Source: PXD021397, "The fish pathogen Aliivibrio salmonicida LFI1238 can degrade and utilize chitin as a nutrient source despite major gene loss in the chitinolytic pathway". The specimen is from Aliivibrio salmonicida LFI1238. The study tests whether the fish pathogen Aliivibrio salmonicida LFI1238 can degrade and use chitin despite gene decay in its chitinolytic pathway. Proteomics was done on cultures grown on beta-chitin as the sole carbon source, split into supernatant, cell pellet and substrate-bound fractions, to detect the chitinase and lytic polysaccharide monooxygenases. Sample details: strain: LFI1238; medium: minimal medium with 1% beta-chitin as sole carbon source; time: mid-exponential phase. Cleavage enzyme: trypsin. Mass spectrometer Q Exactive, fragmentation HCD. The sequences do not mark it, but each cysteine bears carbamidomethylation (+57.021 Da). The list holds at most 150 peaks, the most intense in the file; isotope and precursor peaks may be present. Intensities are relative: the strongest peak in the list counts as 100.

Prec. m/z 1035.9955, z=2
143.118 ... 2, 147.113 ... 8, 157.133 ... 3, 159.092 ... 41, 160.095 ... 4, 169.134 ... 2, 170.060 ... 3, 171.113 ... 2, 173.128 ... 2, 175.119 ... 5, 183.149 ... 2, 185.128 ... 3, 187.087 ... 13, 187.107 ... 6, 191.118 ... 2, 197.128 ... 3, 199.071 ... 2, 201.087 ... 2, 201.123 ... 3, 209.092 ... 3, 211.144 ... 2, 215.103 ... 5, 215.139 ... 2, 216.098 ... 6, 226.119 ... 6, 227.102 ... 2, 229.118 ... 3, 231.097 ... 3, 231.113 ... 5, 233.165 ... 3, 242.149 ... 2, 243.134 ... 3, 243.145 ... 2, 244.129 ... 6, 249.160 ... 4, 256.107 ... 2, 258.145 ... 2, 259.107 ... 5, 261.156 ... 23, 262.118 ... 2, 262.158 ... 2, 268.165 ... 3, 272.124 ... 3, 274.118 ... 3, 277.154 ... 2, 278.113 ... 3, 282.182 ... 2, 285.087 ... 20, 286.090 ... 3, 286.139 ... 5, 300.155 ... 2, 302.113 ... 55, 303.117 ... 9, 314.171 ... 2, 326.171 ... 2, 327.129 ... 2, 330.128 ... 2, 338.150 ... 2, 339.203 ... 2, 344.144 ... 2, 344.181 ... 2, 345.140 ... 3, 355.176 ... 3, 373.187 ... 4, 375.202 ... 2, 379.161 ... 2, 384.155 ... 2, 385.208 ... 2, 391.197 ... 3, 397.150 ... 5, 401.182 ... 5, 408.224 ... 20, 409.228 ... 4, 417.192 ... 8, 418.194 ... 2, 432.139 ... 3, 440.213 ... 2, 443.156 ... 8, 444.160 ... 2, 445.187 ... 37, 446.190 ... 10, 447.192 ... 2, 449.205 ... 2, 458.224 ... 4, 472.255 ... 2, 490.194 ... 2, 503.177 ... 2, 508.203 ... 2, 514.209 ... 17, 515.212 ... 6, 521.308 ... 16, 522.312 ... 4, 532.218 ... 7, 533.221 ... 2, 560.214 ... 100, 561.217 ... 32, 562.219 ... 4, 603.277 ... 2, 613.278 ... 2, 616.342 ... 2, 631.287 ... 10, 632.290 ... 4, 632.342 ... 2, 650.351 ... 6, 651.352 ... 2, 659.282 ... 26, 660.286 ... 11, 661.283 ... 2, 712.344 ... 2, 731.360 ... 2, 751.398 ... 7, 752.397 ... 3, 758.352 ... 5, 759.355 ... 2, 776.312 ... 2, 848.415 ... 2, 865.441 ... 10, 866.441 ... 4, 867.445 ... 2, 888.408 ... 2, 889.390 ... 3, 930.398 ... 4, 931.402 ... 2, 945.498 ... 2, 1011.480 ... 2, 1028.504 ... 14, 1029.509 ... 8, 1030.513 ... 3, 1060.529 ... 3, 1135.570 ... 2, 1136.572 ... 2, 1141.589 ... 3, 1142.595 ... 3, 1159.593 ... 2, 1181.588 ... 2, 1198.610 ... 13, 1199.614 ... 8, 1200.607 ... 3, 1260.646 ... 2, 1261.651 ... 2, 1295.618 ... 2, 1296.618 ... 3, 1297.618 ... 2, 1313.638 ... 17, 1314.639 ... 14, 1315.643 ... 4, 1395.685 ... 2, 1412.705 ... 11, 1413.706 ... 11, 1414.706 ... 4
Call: [-17.0265]-QFWDVVDGLYNTELFNK
Probability correct: 99%
Elemental formula: C98H135N21O29
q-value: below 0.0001
Protein: Putative outer membrane protein (VSAL_I0165, B6EPC2)
Protein positions: 340-356
Precursor neutral mass: 2069.976 Da
Residues the ladder does not order: Q1-F2
Fragment matches: y1 = 147.113; W immonium = 159.092; W immonium isotope = 160.095; int(DV-28) = 187.107; int(DV) = 215.103; int(EL-28) = 215.139; int(NT) = 216.098; int(TE) = 231.097; a2 = 231.113; int(EL) = 243.134; y2-18 = 243.145; y2-17 = 244.129; int(LY-28) = 249.160; b2 = 259.107; y2 = 261.156; int(FN) = 262.118; y2 isotope = 262.158; int(VDG) = 272.124; int(WD-28) = 274.118; int(LY) = 277.154; int(YN) = 278.113; int(DGL) = 286.139; int(WD) = 302.113; int(WD) isotope = 303.117; int(DVV) = 314.171; int(TEL-18) = 326.171; int(NTE-18) = 327.129; int(TEL) = 344.181; int(NTE) = 345.140; int(LFN) = 375.202; int(YNT) = 379.161; int(VDGL) = 385.208; y3-17 = 391.197; int(WDV) = 401.182; y3 = 408.224; y3 isotope = 409.228; a3 = 417.192; a3 isotope = 418.194; b3 = 445.187; b3 isotope = 446.190; b3 2nd isotope = 447.192; int(DGLY) = 449.205; int(NTEL) = 458.224; int(YNTE) = 508.203; y4 = 521.308; y4 isotope = 522.312; a4 = 532.218; a4 isotope = 533.221; b4 = 560.214; b4 isotope = 561.217; b4 2nd isotope = 562.219; a5 = 631.287; a5 isotope = 632.290; y5-18 = 632.342; y5 = 650.351; y5 isotope = 651.352; b5 = 659.282; b5 isotope = 660.286; b5 2nd isotope = 661.283; y6 = 751.398; y6 isotope = 752.397; b6 = 758.352; b6 isotope = 759.355; y7-17 = 848.415; y7 = 865.441; y7 isotope = 866.441; y7 2nd isotope = 867.445; b8 = 930.398; b8 isotope = 931.402; y8-17 = 1011.480; y8 = 1028.504; y8 isotope = 1029.509; y8 2nd isotope = 1030.513; y9 = 1141.589; y9 isotope = 1142.595; y10-17 = 1181.588; y10 = 1198.610; y10 isotope = 1199.614; y10 2nd isotope = 1200.607; y11-18 = 1295.618; y11-17 = 1296.618; y11-17 isotope = 1297.618; y11 = 1313.638; y11 isotope = 1314.639; y11 2nd isotope = 1315.643; y12-17 = 1395.685; y12 = 1412.705; y12 isotope = 1413.706; y12 2nd isotope = 1414.706
Probably mixed in: GLAQVSLEYSIPVAFGVLTVDTIDQAIER, 3+, precursor 1035.56. Ions: b2 = 171.113; y1 = 175.119; b3 = 242.149; y5 = 616.342; y8 = 945.498; y9 = 1060.529; y10 = 1159.593; y11 = 1260.646